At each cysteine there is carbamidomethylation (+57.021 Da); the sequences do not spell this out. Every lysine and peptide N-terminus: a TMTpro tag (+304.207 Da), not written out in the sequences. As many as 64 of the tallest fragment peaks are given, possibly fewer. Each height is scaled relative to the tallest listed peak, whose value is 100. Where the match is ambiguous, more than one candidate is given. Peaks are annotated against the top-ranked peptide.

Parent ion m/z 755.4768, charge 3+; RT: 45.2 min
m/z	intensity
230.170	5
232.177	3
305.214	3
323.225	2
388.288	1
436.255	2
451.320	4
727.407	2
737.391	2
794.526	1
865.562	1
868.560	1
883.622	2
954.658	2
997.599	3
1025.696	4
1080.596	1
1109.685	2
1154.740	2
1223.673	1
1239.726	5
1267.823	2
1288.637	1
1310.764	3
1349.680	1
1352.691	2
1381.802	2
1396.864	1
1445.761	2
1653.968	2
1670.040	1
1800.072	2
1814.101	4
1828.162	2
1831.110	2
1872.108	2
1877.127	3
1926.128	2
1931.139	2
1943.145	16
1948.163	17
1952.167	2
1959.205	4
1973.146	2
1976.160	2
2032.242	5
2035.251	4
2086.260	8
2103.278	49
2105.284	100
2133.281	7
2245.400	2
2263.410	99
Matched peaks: 451.320 -> y1 +K, 883.622 -> y2 +K, 954.658 -> y3 +A, 1025.696 -> y4 +A, 1154.740 -> y5 +E, 1267.823 -> y6 +L, 1396.864 -> y7 +E, 436.255 -> b1 +M, 868.560 -> b2 +K, 997.599 -> b3 +E, 1239.726 -> b5 +LE, 1310.764 -> b6 +A, 1381.802 -> b7 +A, 1814.101 -> b8 +K, 305.214 -> tag ion
First choice: MKELEAAKK
Estimated confidence: highly likely
Molecular formula: C77[13C]28H182N16[15N]8O26S | Theoretical neutral mass: 2263.4080 Da | Mass error: +0.3 ppm | Share of listed intensity explained: 10% | Bond coverage: 8 of 8 | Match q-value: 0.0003 | Source protein: Protein kinase C and casein kinase substrate in neurons protein 1 (Pacsin1, Q9Z0W5) | Residues: 147-155 | Organism: Rattus norvegicus | Observed mass: 2263.409 Da

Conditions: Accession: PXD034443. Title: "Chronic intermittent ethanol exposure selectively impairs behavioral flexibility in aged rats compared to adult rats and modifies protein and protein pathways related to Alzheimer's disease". The specimen is from Rattus norvegicus. The sample: material: hippocampus; time: aged (70 weeks old at start); tmt mix: ethanol gavage and water gavage rats; fraction: 15. The proteins underwent trypsin digestion. The mass spectrometer used for acquisition was Q Exactive HF.